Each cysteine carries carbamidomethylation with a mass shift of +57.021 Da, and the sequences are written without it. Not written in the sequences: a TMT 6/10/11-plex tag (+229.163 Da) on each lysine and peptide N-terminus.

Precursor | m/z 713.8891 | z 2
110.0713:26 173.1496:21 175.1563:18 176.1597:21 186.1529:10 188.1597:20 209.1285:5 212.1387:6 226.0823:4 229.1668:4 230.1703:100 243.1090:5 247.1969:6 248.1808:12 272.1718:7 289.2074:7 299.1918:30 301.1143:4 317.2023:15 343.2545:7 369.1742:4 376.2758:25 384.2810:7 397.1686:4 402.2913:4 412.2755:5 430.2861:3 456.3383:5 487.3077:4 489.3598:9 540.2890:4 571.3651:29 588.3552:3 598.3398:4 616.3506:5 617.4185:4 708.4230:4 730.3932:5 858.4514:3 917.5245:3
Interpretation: S[+79.9663]IGENQIK, good
Modified residues: phosphorylation on S1
Chemical formula: C53[13C]8H106N13[15N]2O21P
Monoisotopic mass: 1425.7634 Da
Share of listed intensity explained: 34%
Bonds covered: 5 of 7
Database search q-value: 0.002
Protein match: Isoform 4 of Caldesmon (CALD1, Q05682-4)
Peptide ends: one end was not made by the enzyme
Stretches of unproven order: G3-N5
Peak identities:
- 376.2758: y1
- 489.3598: y2
- 617.4185: y3
- 917.5245: y6
- 397.1686: b1
- 412.2755: b2-H3PO4
- 598.3398: b4-H3PO4
- 369.1742: a1
- 230.1703: intact tag

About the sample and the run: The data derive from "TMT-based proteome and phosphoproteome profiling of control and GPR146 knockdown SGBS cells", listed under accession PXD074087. organism=Homo sapiens. Sample conditions: strain: SGBS; material: preadipocyte cells; extract: TiO2-enriched phosphopeptides; multiplexed conditions: control and GPR146 knockdown, 3 replicates each. The peptides come from proteins digested with trypsin. Fragment spectra were generated by HCD and measured on Orbitrap Fusion Lumos.